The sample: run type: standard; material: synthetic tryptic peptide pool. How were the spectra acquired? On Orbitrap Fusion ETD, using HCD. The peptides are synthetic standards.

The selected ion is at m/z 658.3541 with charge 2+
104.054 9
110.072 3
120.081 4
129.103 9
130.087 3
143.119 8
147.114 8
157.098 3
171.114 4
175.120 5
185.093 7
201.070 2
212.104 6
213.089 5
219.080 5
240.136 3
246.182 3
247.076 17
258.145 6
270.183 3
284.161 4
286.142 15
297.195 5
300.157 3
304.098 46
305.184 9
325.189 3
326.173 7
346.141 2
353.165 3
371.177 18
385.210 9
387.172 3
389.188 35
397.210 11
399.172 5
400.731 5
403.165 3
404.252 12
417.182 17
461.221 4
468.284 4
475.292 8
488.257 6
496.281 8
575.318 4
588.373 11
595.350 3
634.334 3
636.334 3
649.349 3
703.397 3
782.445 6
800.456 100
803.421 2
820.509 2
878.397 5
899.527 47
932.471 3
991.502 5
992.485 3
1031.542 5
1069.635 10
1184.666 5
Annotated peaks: y1+ +K = 147.114; y3+ +GT = 305.184; y4+ +V = 404.252; y5+ +A = 475.292; y6+ +I = 588.373; y7+ +D = 703.397; y8+ +P = 800.456; y8++ = 400.731; y9+ +V = 899.527; y11+ +GI = 1069.635; y12+ +D = 1184.666; b2+ +MD = 247.076; b3+ +G = 304.098; b4+ +I = 417.182; y1-H2O+ = 129.103; y1-NH3+ = 130.087; y8-H2O+ = 782.445; b4-H2O+ = 399.172; a2+ = 219.080; a4+ = 389.188; prec-H2O++ = 649.349; int GI-CO = 143.119; int VG = 157.098; int GI = 171.114; int PD-CO = 185.093; int PD = 213.089; int VGT-H2O = 240.136; int VGT = 258.145; int GIV = 270.183; int DGI = 286.142; int DIA = 300.157; int PDI = 326.173; int DGIV = 385.210; int PDIA = 397.210; int PDIAV = 496.281; imm M = 104.054
Proposed peptide: MDGIVPDIAVGTK [firm]
Bond coverage: 11 of 12 | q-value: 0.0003 | Order taken from the database: G11-T12